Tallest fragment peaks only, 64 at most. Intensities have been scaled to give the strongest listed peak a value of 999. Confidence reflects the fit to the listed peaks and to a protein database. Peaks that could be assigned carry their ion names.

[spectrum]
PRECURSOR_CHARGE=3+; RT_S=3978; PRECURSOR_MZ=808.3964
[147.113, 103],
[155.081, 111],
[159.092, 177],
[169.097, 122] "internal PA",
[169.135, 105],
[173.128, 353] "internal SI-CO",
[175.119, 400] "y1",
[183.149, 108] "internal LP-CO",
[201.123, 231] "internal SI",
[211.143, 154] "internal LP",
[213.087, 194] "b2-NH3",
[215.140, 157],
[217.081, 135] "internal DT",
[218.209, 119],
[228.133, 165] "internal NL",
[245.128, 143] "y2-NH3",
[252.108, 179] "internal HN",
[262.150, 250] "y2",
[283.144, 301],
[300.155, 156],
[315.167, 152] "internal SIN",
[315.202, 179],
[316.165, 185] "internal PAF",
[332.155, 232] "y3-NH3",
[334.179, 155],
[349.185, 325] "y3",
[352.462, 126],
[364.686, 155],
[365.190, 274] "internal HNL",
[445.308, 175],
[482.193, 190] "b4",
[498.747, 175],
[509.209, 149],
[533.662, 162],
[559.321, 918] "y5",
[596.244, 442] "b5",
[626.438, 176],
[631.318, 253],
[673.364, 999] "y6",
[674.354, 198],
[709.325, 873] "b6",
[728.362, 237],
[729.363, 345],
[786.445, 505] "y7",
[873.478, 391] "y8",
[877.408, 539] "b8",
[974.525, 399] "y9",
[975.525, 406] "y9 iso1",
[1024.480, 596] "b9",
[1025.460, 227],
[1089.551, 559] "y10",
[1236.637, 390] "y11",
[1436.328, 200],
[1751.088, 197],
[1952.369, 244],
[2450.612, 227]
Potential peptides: {"TQDHNLPAFYFDTSINPISSR": "good"}
PTMs: none
Elemental formula: C108H159N29O35
Theoretical neutral mass: 2422.1553 Da
Error: +5.0 ppm
Explained intensity: 69%
From protein: Pre-mRNA-processing-splicing factor 8 (MMYC01_208153, A0A175VTD3)
Position in protein: 365-385
Species: Madurella mycetomatis
Measured neutral mass: 2422.167 Da

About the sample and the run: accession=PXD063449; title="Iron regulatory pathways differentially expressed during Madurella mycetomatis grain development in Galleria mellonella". The biological source of the sample is Madurella mycetomatis. Sample conditions: strain: MM55; material: mycelia; treatment: iron limitation; time: 7 days; medium: iron-deplete yeast nitrogen base with glucose and glutamine, pH 6.5; extract: SDS lysate, FASP tryptic digest. Cleavage enzyme: trypsin. The instrument was Q Exactive, and the fragmentation method was HCD.